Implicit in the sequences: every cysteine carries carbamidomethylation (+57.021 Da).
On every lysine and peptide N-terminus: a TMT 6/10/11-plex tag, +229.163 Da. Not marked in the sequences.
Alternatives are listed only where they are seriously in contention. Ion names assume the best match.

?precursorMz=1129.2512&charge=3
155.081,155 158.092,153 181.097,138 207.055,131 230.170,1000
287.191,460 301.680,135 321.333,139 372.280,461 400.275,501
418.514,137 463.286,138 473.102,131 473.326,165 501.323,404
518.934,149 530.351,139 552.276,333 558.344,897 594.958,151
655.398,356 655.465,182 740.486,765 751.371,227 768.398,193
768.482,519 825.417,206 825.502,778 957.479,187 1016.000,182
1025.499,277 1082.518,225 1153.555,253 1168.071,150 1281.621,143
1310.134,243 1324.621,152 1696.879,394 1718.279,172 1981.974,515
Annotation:
mz,ion
768.398,y8
825.417,y9 +G
1025.499,y11 +P(+15.99)S
1082.518,y12 +G
1153.555,y13 +A
1696.879,y16 +KGE
1981.974,y19 +P(+15.99)GD
1168.071,y24^2+
287.191,b1 +G
400.275,b2 +L
501.323,b3 +T
558.344,b4 +G
655.398,b5 +P
768.482,b6 +I
825.502,b7 +G
158.092,y1-NH3
751.371,y8-NH3
372.280,a2
473.326,a3
530.351,a4
740.486,a6
155.081,int GP
230.170,cleaved tag
Assignment: GLTGPIGP(+15.99)P(+15.99)GPAGAP(+15.99)GDKGEAGP(+15.99)SGPP(+15.99)GPTGAR (25%); or GLTGPIGPP(+15.99)GP(+15.99)AGAP(+15.99)GDKGEAGP(+15.99)SGPP(+15.99)GPTGAR (10%)
Positional isomers that this scan does not fully resolve.
Precursor neutral mass: 3384.732 Da

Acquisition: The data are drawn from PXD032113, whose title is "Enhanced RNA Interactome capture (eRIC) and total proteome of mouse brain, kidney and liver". Sample from Mus musculus. Experimental condition: strain: C57BL/6J; genotype: wild type. Proteins were subjected to digestion with trypsin. Source instrument: Orbitrap Fusion Lumos.